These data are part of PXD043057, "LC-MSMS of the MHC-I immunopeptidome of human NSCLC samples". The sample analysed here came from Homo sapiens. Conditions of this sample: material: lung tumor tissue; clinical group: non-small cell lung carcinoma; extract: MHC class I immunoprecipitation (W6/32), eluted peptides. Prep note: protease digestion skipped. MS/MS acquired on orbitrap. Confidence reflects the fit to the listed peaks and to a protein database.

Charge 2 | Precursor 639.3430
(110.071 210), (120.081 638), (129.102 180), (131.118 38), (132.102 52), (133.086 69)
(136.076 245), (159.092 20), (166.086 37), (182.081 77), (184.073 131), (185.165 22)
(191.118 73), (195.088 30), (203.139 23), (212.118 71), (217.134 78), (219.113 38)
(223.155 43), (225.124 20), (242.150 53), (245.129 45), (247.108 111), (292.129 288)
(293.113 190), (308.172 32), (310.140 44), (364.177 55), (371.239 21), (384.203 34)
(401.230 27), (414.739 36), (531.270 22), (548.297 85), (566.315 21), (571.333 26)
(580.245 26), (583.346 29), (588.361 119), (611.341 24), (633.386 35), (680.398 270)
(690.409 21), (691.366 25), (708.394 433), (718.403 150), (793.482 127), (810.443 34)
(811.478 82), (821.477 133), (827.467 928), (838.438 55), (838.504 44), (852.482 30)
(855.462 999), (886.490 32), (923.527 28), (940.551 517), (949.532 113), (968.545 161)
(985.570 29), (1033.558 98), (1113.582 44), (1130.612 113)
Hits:
1. FPFRIGHIQY: 99%
Explained intensity: 72%
Source protein: Neurobeachin-like protein 1 (NBEAL1, Q6ZS30)
Protein positions: 1015-1024
Taxon: Homo sapiens
Neutral mass: 1276.671 Da
Labelled peaks:
imm H 110.071
imm F 120.081
imm Y 136.076
y1 182.081
internal GH 195.088
a2 217.134
internal IQ 242.150
b2 245.129
y2-H2O 292.129
y2-NH3 293.113
internal IGH 308.172
y2 310.140
internal PFR 401.230
b4-NH3 531.270
b4 548.297
internal PFRIG 571.333
a6 690.409
internal PFRIGH 708.394
b6 718.403
a7 827.467
b7-NH3 838.438
b7 855.462
y7 886.490
a8 940.551
b8 968.545
y8 1033.558
y9-NH3 1113.582
y9 1130.612